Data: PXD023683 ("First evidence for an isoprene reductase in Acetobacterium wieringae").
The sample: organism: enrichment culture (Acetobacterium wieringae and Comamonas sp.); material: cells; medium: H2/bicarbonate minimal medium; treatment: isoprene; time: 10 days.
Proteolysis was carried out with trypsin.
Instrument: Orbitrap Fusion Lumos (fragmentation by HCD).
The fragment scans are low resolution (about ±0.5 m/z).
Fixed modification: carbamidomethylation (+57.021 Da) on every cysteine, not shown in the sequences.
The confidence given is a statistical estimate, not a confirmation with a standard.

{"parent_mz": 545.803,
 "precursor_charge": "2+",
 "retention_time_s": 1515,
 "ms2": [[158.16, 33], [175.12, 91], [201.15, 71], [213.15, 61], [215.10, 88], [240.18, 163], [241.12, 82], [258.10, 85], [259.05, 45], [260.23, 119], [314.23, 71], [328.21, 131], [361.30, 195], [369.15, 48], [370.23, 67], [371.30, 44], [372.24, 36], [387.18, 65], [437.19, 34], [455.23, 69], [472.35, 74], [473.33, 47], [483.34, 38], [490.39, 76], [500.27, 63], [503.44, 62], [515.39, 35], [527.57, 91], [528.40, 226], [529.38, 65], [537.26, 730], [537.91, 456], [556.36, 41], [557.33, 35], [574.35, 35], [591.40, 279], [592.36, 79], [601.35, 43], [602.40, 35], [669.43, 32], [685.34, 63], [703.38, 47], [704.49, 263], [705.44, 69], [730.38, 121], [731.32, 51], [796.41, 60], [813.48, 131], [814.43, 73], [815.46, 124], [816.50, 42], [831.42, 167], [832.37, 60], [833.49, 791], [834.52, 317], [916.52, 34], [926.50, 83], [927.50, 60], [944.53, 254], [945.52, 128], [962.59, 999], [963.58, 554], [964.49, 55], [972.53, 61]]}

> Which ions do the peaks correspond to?
260.23: y2 +LK
361.30: y3 +T
490.39: y4 +E
591.40: y5 +T
704.49: y6 +I
833.49: y7 +E
962.59: y8 +E
258.10: b2 +KE
387.18: b3 +E
500.27: b4 +I
601.35: b5 +T
730.38: b6 +E
831.42: b7 +T
944.53: b8 +L
574.35: y5-NH3
815.46: y7-H2O
240.18: b2-H2O
369.15: b3-H2O
370.23: b3-NH3
483.34: b4-NH3
813.48: b7-H2O
926.50: b8-H2O
916.52: a8
537.26: precursor-H2O++
592.36: y5 13C
705.44: y6 13C
731.32: b6 13C
832.37: b7 13C
834.52: y7 13C
963.58: y8 13C

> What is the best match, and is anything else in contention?
  KEEITETLK	99%

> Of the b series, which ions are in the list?
b2, b3, b4, b5, b6, b7 and b8.